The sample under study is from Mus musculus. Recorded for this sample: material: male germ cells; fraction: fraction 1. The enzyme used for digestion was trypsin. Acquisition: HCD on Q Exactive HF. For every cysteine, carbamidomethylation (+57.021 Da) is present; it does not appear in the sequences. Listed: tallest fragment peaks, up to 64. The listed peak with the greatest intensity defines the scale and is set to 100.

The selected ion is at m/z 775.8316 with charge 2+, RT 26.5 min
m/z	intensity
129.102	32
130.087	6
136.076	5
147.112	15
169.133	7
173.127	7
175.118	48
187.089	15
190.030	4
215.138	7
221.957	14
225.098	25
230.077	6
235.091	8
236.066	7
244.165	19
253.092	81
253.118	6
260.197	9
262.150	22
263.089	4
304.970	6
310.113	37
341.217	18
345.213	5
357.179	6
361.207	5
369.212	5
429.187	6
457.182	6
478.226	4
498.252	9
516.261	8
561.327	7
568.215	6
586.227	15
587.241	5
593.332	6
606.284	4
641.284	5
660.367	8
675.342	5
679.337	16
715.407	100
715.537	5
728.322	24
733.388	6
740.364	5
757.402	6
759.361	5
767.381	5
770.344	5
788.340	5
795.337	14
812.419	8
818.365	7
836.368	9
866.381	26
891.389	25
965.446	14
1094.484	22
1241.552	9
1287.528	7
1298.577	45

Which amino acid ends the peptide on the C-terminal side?
R (arginine).

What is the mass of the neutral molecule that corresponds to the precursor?
1549.649 Da, calculated as (m/z − 1.00728) × 2.

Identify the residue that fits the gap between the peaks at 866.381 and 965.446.
Spacing 99.065 -> valine (V), residue mass 99.068.

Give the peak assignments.
y1 +R = 175.118, y7 = 795.337, y8 +A = 866.381, y9 +V = 965.446, y10 +E = 1094.484, y11 +F = 1241.552, y12 +G = 1298.577, b2 +DH = 253.092, b3 +G = 310.113, b4 +F = 457.182, b5 +E = 586.227, y12-NH3^2 = 641.284, b5-H2O = 568.215, b11-H2O^2 = 587.241, a2 = 225.098, a4 = 429.187

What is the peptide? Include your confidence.
1) DHGFEVACTSSQGR (0.99)

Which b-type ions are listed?
b2, b3, b4 and b5.

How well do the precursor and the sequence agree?
That is an error of -6.0 ppm, since the calculated m/z is 775.8363.

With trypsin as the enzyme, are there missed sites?
No missed sites.